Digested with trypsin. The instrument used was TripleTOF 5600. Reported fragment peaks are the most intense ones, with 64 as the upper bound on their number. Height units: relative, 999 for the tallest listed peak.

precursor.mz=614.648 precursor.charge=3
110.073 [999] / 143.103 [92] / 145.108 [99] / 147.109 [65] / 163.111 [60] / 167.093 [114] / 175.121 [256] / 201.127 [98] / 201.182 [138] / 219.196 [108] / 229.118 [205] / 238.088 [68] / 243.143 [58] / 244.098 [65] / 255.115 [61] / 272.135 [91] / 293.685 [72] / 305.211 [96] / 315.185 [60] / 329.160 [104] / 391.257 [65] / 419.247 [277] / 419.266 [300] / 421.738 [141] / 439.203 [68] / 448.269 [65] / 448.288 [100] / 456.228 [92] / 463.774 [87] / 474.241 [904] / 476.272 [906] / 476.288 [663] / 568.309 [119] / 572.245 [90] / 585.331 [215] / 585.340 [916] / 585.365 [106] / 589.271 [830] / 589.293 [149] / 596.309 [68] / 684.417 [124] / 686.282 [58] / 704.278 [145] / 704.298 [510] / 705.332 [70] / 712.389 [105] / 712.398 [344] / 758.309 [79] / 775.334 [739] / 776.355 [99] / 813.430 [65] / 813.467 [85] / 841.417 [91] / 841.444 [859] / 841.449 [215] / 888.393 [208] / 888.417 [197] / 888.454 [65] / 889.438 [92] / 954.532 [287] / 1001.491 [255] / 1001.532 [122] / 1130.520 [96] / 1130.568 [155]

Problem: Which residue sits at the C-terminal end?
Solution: Arginine (R).

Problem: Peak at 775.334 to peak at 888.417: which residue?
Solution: A difference of 113.083 is observed; it matches leucine or isoleucine (L/I), residue mass 113.084.

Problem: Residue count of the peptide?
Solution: It contains 14 residues.

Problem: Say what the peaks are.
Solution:
175.121	y1 +R
474.241	y4 +QGN
589.271	y5 +D
704.298	y6 +N[Deamidated]
775.334	y7 +A
888.417	y8 +I
1001.491	y9 +I
419.247	b1 +[iTRAQ8plex]-N
476.272	b2 +G
712.398	b4 +HV
841.449	b5 +E
954.532	b6 +I
272.135	y2-17
329.160	y3-17
456.228	y4-18
572.245	y5-17
686.282	y6-18
758.309	y7-17
596.309	b3-17
391.257	a1
448.288	a2
585.340	a3
229.118	int(VE)
110.073	imm(H)
305.211	tag ion

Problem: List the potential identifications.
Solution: [iTRAQ8plex]-NGHVEIIAN[Deamidated]DQGNR
Confidence: 99%

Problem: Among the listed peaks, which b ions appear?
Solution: b1, b2, b4, b5 and b6.